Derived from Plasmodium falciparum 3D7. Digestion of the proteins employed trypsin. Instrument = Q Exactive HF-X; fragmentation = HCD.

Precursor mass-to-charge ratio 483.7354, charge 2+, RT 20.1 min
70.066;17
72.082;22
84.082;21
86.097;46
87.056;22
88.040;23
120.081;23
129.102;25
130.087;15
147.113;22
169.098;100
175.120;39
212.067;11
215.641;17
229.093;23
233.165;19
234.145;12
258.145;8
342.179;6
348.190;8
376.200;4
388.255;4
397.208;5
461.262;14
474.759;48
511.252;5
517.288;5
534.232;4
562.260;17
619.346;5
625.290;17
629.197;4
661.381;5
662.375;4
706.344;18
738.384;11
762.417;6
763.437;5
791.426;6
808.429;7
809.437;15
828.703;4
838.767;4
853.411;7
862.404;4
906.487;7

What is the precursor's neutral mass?
965.456 Da [(m/z − 1.00728) × 2].

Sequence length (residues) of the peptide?
8 amino acid residues.

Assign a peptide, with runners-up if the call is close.
NNLNNYSK (almost certain)

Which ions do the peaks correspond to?
imm K-NH3 (84.082) | imm L/I (86.097) | a1 (87.056) | y1-H2O (129.102) | y1-NH3 (130.087) | y1 (147.113) | b2-NH3 (212.067) | b2 (229.093) | y2 (234.145) | b3 (342.179) | y3 (397.208) | y4 (511.252) | y5 (625.290) | y6 (738.384)

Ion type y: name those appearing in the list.
y1, y2, y3, y4, y5 and y6.

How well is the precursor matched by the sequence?
-0.4 ppm, based on a calculated m/z of 483.7356.

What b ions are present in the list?
b2 and b3.

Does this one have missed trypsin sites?
Count: 0.